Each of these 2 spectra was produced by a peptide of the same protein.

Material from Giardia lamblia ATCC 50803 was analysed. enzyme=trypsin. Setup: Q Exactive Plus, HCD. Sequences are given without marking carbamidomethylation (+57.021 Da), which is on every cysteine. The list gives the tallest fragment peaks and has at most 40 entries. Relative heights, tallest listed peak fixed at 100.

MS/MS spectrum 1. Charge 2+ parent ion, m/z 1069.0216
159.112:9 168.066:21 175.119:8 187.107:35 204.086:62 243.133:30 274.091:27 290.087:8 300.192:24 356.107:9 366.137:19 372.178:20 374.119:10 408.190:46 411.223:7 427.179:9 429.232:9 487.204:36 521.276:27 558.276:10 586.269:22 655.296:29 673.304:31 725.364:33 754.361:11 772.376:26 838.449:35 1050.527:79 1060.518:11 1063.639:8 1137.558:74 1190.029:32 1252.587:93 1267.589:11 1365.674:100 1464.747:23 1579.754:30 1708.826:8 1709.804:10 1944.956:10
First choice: SVLEEDVLDSPDLGFLCTK - very strong, 99%
Peak annotations:
408.190	y3
521.276	y4
725.364	y6
838.449	y7
1050.527	y9
1137.558	y10
1252.587	y11
1365.674	y12
1464.747	y13
1579.754	y14
187.107	b2
300.192	b3
429.232	b4
558.276	b5
673.304	b6
772.376	b7
411.223	b4-H2O
655.296	b6-H2O
754.361	b7-H2O
159.112	a2
243.133	int(LE)
356.107	int(EED-H2O)
372.178	int(LEE)
374.119	int(EED)
487.204	int(LEED)

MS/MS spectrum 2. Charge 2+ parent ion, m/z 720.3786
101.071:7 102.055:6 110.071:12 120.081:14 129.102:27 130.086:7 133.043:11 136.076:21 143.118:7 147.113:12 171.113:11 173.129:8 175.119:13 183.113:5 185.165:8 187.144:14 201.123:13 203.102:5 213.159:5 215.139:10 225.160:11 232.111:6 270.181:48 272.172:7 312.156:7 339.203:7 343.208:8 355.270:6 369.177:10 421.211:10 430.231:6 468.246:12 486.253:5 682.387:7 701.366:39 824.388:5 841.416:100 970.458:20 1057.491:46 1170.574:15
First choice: LGVLSEPNGTEAPR - very strong, 99%
Peak annotations:
175.119	y1
272.172	y2
343.208	y3
841.416	y8
421.211	y8 2+
970.458	y9
1057.491	y10
1170.574	y11
171.113	b2
270.181	b3
824.388	y8-NH3
143.118	a2
173.129	int(LS-CO)
183.113	int(LS-H2O)
185.165	int(VL-CO)
201.123	int(LS)
213.159	int(VL)
102.055	immonium E

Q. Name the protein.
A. Uncharacterized protein (GL50803_009183, A8BEW2, Giardia intestinalis).